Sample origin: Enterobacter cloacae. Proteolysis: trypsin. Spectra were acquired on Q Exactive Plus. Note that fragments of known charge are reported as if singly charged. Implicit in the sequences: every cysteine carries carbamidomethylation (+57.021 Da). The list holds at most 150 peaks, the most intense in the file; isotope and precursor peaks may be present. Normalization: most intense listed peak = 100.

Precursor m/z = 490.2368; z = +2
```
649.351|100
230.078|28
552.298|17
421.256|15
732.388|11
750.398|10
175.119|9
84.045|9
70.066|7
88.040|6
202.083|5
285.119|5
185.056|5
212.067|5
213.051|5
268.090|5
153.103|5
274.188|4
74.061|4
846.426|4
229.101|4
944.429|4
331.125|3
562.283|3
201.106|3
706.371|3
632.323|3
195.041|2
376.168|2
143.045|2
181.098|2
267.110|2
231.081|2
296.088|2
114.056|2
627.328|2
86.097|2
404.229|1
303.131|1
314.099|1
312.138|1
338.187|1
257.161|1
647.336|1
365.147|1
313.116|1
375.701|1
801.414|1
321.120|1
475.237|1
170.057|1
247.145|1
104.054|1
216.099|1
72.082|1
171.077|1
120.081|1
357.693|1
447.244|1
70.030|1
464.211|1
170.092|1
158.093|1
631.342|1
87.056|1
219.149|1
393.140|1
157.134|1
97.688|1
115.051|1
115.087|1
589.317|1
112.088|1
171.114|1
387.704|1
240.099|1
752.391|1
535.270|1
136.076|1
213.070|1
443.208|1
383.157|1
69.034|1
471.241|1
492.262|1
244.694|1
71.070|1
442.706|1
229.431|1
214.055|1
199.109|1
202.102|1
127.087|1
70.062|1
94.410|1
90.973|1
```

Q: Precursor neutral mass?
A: Using (m/z − 1.00728) × 2, the mass is 978.459 Da.

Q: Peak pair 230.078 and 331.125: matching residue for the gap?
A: Measured gap 101.047 versus residue mass 101.048: a match to threonine (T).

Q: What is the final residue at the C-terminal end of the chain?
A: Residue: arginine (R).

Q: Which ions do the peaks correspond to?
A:
y1: 175.119
y2: 274.188
y3: 421.256
y4: 552.298
y5: 649.351
y6: 750.398
y6++: 375.701
b2: 230.078
b3: 331.125
y1-NH3: 158.093
y2-NH3: 257.161
y3-NH3: 404.229
y4-NH3: 535.270
y5-NH3: 632.323
y6-H2O: 732.388
y7-H2O: 846.426
b2-H2O: 212.067
b2-NH3: 213.051
b3-H2O: 313.116
b3-NH3: 314.099
a1: 88.040
a2: 202.083
a3: 303.131
internal TP-CO: 171.114
internal TP-H2O: 181.098
internal TP: 199.109
internal PM-CO: 201.106
internal NT: 216.099
internal FV-CO: 219.149
internal PM: 229.101
internal FV: 247.145
internal PMF: 376.168
internal PMFV: 475.237
P immonium: 70.066
V immonium: 72.082
T immonium: 74.061
N immonium: 87.056
M immonium: 104.054
R-NH3 immonium: 112.088
F immonium: 120.081
P immonium iso1: 71.070
b2-H2O iso1: 213.070
b2-NH3 iso1: 214.055
b2 iso1: 231.081

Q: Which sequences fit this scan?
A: DNTPMFVR, probability 99%

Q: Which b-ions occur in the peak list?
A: b2 and b3.

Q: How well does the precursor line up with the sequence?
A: Calc. m/z 490.2369, error -0.3 ppm.

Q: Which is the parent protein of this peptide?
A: Glyceraldehyde-3-phosphate dehydrogenase (gapA, A0A144BID5), residues 125 to 132; number of other genes with the same peptide: 2.